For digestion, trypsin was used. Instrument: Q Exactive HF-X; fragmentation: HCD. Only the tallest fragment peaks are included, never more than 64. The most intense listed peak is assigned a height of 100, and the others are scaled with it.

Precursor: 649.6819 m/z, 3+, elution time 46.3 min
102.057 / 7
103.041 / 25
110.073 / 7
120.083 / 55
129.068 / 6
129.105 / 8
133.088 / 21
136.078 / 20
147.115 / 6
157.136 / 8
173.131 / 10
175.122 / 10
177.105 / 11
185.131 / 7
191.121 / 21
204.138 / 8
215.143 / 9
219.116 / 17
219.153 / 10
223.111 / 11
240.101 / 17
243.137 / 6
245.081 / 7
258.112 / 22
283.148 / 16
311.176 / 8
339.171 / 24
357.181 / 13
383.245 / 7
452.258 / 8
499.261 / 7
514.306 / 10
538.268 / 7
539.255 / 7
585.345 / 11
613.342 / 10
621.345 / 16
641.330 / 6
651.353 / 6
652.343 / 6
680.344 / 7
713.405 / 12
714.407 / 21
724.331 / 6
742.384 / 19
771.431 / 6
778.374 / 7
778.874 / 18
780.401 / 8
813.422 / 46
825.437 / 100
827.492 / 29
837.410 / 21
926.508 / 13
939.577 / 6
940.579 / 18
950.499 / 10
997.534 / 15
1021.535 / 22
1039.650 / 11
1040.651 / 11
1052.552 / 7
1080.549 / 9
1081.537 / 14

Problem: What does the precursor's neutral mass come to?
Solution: From (m/z − 1.00728) × 3 we get 1946.024 Da.

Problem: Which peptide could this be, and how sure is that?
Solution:
1. SYTKEDLLAIAETEHVK, probability 0.99

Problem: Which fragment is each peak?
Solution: 102.057 (imm E), 110.073 (imm H), 129.105 (y1-H2O), 136.078 (imm Y), 147.115 (y1), 223.111 (a2), 383.245 (y3), 613.342 (y5), 724.331 (b6), 742.384 (y6), 813.422 (y7), 837.410 (b7), 926.508 (y8), 950.499 (b8), 1021.535 (b9)
Another precursor seems to contribute: EQVIIQAPLER (2+, m/z 648.38): 175.122 (y1), 258.112 (b2), 357.181 (b3), 514.306 (y4), 585.345 (y5), 713.405 (y6), 939.577 (y8)